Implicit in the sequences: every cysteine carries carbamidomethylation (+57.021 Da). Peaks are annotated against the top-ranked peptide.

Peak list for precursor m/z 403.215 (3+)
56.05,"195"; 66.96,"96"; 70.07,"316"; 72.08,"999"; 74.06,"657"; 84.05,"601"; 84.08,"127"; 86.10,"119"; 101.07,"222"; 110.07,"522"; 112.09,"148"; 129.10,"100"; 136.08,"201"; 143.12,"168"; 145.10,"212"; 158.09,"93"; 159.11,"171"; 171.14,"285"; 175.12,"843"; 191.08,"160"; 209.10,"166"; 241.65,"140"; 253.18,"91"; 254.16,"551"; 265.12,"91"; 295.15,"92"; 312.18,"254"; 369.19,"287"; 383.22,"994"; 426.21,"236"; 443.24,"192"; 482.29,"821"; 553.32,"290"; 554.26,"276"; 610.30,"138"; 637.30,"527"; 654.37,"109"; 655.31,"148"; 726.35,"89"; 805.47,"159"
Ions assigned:
- 70.07: imm(P)
- 72.08: imm(V)
- 74.06: imm(T)
- 84.05: imm(Q-NH3)
- 101.07: imm(Q)
- 110.07: imm(H)
- 112.09: imm(R-NH3)
- 158.09: y1-NH3+
- 175.12: y1+
- 209.10: internal-AH
- 241.65: y4++
- 254.16: b2+
- 295.15: y2-NH3+
- 312.18: y2+
- 369.19: b3+
- 383.22: y3+
- 426.21: b4+
- 482.29: y4+
- 553.32: y5+
- 554.26: b5+
- 637.30: b6-H2O+
- 654.37: y6+
- 655.31: b6+
- 726.35: b7+
Putative peptide: RPN[+0.9840]GQTAVAHR
Estimated confidence: 98%
Next best: none
Modifications: deamidation on N3
Molecular formula: C49H82N20O16
Theoretical neutral mass: 1206.6218 Da
Bonds covered: 9 of 10
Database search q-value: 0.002

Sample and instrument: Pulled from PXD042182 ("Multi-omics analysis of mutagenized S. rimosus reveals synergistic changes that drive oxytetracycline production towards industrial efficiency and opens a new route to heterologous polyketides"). Organism of origin: Streptomyces rimosus subsp. rimosus. Conditions of this sample: material: cells. The proteins had been digested by trypsin. For these measurements the instrument was Q Exactive HF. Charge deconvolution was applied to those fragments whose charge was readable.